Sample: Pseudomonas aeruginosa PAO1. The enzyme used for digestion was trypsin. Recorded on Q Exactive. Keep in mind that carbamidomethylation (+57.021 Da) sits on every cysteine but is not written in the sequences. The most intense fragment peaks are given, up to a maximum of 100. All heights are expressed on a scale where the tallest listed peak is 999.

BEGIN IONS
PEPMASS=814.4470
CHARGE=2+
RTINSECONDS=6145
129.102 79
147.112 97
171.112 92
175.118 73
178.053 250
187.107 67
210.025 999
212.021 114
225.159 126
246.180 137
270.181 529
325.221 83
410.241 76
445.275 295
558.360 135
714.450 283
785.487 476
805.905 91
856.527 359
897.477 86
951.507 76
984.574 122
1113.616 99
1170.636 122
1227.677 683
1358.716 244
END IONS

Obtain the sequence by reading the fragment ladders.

Precursor: m/z 814.4470; charge: 2+; neutral mass: 1626.879 Da.

y ladder from the C-terminus, baseline water + proton = 19.018:
y1 147.112: +128.094 = K
y2 246.180: +99.068 = V
y4 445.275: +199.095 = possibly A + Q
y5 558.360: +113.085 = L/I
y? 714.450: +156.090 = possibly R, or G + V
y? 785.487: +71.037 = A
y? 856.527: +71.040 = A
y? 984.574: +128.047 = Q
y? 1113.616: +129.042 = E
y? 1170.636: +57.020 = G
y? 1227.677: +57.041 = G
y? 1358.716: +131.039 = M
Between the last y ion and the whole peptide (MH+): 269.17 = possibly L/I + R

Stepping through the b ions from the N-terminus, beginning from a proton (1.007):
b2 171.112: +170.105 = possibly A + V, or G + L/I
b3 270.181: +99.069 = V

The steps fix (170.105 Da)VMGGEQAA(156.090 Da)L(199.095 Da)VK, where a mass stands for residues that they leave open. I and L are not distinguished.

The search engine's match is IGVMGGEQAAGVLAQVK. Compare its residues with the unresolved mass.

Gap 170.105 -> IG (170.106)
Gap 156.090 -> GV (156.090)
Gap 199.095 -> AQ (199.096)
Whole peptide: calculated 1626.876 Da, measured 1626.879.

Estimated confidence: high, 99%
Annotated peaks:
ion	m/z
y1-H2O	129.102
y1	147.112
b2	171.112
y2	246.180
b3	270.181
y4	445.275
y5	558.360
y7	714.450
y8	785.487
y9	856.527
y10	984.574
y11	1113.616
y12	1170.636
y13	1227.677
y14	1358.716